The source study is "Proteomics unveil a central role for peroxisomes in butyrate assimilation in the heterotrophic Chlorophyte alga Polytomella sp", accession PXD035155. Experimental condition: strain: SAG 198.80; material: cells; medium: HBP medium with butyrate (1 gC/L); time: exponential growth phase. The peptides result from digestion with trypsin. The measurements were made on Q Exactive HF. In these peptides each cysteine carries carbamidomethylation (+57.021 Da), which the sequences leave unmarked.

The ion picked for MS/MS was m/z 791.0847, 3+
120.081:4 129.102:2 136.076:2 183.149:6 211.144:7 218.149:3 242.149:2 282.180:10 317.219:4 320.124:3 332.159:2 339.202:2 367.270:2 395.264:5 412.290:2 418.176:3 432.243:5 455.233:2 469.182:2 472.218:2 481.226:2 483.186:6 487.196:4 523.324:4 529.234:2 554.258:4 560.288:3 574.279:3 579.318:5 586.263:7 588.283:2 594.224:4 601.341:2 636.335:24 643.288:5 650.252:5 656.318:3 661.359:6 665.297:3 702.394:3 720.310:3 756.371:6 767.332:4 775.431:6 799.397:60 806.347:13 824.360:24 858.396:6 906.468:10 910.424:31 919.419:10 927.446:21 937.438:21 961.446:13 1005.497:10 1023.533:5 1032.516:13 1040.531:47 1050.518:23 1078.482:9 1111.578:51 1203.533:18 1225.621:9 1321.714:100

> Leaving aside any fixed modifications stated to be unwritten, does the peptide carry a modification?
The answer is no.

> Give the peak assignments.
immonium F = 120.081; y1-H2O = 129.102; immonium Y = 136.076; internal LP-CO = 183.149; internal LP = 211.144; y2 = 218.149; internal LQ = 242.149; internal PLA = 282.180; y3 = 317.219; internal GFD = 320.124; b3-H2O = 332.159; internal LPLA = 395.264; internal VCSA = 418.176; y4 = 432.243; y8-H2O++ = 455.233; internal YGFD = 483.186; internal PLALQ = 523.324; y5 = 579.318; y6 = 636.335; b6-H2O = 650.252; y12++ = 661.359; b7 = 767.332; y7 = 799.397; b8-H2O = 806.347; b8 = 824.360; y8-NH3 = 910.424; b9-H2O = 919.419; y8 = 927.446; b9 = 937.438; b10-H2O = 1032.516; y9 = 1040.531; b10 = 1050.518; y10 = 1111.578; y12 = 1321.714

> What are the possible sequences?
YSVCSAVGILPLALQYGFDVAK (0.99)

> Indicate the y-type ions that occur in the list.
y2, y3, y4, y5, y6, y7, y8, y9, y10 and y12.

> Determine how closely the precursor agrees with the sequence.
A theoretical m/z of 791.0837 puts the error at +1.2 ppm.

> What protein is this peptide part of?
Glucose-6-phosphate isomerase (PPAR00522_LOCUS15570, A0A7S0YIS7, Polytomella parva), residues 339 to 360; the same sequence is also encoded elsewhere (other genes: 1).